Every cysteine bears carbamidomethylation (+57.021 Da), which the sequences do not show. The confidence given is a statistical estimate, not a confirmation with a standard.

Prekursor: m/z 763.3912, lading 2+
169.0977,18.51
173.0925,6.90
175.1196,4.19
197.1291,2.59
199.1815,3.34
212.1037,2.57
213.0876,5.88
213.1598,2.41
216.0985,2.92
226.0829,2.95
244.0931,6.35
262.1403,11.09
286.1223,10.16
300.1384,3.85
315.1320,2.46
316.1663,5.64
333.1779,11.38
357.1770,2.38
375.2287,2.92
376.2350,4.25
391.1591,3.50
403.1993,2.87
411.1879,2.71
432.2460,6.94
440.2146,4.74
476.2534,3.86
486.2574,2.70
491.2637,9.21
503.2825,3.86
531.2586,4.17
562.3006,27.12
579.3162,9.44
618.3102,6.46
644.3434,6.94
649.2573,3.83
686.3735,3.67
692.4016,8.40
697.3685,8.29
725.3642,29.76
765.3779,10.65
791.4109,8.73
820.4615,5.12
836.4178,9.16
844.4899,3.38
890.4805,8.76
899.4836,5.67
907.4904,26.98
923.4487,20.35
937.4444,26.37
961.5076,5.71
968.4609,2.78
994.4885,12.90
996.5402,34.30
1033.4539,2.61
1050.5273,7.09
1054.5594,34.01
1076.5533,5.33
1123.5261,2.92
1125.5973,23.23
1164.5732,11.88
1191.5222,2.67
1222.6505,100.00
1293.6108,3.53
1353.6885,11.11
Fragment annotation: 262.1403 is y_2 +DK | 333.1779 is y_3 +A | 432.2460 is y_4 +V | 579.3162 is y_5 +F | 692.4016 is y_6 +L | 820.4615 is y_7 +Q | 907.4904 is y_8 +S | 1054.5594 is y_9 +F | 1125.5973 is y_10 +A | 1222.6505 is y_11 +P | 1353.6885 is y_12 +M | 173.0925 is b_2 +AT | 286.1223 is b_3-H2O | 169.0977 is int(PA) | 216.0985 is int(SQ) | 300.1384 is int(MPA) | 316.1663 is int(PAF) | 403.1993 is int(PAFS) | 476.2534 is int(FSQL) | 531.2586 is int(PAFSQ) | 644.3434 is int(PAFSQL)
Call: ATMPAFSQLFVADK 0.99
Molecular formula: C70H108N16O20S; Calculated mass: 1524.7647 Da; Error: +2.1 ppm; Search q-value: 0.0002; Protein's organism: Streptomyces rimosus; Order not shown by the fragments: A1-T2, D13-K14

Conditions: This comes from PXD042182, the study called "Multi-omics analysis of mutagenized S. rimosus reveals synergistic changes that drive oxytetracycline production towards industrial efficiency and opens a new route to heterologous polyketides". Sample from Streptomyces rimosus subsp. rimosus. Conditions of this sample: material: cells. Cleavage enzyme: trypsin. Source instrument: Q Exactive HF. Peaks come from MaxQuant's processed lists, in which most multiply charged fragments are given as 1+.